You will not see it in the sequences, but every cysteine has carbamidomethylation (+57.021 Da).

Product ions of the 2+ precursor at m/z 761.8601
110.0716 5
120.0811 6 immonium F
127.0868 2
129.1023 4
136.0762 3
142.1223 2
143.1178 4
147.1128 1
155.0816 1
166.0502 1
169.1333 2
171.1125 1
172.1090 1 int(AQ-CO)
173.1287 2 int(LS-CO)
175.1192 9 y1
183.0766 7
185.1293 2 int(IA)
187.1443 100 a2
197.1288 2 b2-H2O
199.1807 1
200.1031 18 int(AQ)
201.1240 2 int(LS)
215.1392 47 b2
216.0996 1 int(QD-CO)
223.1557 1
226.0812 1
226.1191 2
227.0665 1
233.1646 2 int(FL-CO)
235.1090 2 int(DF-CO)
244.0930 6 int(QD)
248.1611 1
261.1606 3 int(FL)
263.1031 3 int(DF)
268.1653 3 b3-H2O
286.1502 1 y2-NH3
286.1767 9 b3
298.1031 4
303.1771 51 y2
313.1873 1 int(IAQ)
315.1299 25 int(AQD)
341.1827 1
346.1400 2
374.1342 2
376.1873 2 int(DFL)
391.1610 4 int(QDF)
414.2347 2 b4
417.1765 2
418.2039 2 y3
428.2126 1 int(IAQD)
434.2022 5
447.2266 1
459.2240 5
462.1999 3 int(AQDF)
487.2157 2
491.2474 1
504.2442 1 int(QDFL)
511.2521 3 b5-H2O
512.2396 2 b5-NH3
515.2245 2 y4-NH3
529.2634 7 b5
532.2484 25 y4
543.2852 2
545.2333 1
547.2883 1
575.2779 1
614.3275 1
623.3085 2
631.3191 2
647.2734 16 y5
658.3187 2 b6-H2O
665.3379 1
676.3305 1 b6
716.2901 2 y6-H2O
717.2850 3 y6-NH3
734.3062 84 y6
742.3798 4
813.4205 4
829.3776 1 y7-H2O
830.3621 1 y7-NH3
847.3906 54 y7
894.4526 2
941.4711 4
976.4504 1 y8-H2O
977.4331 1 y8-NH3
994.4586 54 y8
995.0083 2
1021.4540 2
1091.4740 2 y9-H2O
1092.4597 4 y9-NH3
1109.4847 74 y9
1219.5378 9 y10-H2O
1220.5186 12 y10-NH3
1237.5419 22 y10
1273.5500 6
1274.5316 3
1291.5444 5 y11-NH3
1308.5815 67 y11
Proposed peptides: {"TIAQDFLSDNDQR": "almost certain, 99%"}
Formula: C63H99N19O25
Monoisotopic mass: 1521.7059 Da
Matched intensity: 88%
Cleavages seen: 11 of 12
Source protein: Aldose 1-epimerase (galM, A0A7H8UJ36)
Location: 227-239
Observed mass: 1521.706 Da

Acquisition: Taxon: Enterobacter cloacae. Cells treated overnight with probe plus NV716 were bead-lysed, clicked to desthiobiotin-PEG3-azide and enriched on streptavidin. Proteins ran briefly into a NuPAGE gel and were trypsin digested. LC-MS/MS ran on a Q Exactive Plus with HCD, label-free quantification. Proteolytic enzyme: trypsin. MS instrument: Q Exactive Plus. The software merged each recognised isotope cluster into one peak at charge 1.